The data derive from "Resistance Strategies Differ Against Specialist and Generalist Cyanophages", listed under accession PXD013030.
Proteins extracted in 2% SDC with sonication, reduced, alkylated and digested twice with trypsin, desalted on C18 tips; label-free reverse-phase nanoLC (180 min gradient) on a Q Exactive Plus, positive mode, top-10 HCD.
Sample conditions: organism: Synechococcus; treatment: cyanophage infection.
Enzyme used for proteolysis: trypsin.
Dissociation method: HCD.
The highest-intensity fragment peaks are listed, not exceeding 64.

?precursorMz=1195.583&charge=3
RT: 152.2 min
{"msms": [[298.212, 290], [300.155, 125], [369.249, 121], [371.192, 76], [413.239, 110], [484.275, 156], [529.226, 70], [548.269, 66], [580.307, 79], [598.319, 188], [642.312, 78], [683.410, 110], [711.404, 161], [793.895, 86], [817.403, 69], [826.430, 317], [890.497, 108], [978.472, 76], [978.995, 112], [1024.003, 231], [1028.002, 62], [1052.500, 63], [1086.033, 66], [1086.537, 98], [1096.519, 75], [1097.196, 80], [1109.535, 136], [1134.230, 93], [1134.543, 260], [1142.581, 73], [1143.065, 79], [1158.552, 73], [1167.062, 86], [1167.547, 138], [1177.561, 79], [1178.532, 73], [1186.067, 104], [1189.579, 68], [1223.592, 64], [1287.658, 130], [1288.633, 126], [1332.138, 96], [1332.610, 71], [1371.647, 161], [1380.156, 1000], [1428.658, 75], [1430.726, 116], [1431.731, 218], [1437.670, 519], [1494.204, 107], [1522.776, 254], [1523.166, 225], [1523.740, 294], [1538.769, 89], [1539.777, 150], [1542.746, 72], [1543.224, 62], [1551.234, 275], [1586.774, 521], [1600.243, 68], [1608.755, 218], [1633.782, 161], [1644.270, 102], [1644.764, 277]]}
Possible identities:
* LALADGGIDPSEIDYVNAHGTSTPANDKNETSAIK | 90%
PTMs: none
Calculated monoisotopic mass: 3583.7278 Da
Matched intensity: 57%
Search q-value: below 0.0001
Neutral mass: 3583.727 Da
Order not shown by the fragments: L1-L3, P10-E12, N17-H19, G20-T23, P24-D27, K28-K35
Annotated peaks: {"298.21": "b3", "300.16": "internal-LAD", "369.25": "b4", "371.19": "internal-ALAD", "484.28": "b5", "580.31": "b7-H2O", "598.32": "b7", "683.41": "a8", "711.40": "b8", "817.40": "y16 2+", "826.43": "b9", "890.50": "y8", "978.47": "y19 2+", "1028.00": "y20 2+", "1096.52": "y32 3+", "1109.54": "y21 2+", "1158.55": "y22-NH3 2+", "1167.06": "y22 2+", "1189.58": "parent-H2O 3+", "1223.59": "y23 2+", "1287.66": "y12", "1371.65": "y26-NH3 2+", "1380.16": "y26 2+", "1428.66": "y27-H2O 2+", "1437.67": "y27 2+", "1494.20": "y28 2+", "1551.23": "y30 2+", "1600.24": "y31-NH3 2+", "1608.76": "y31 2+", "1633.78": "y16", "1644.27": "y32 2+", "1644.76": "y32 2+ isotope"}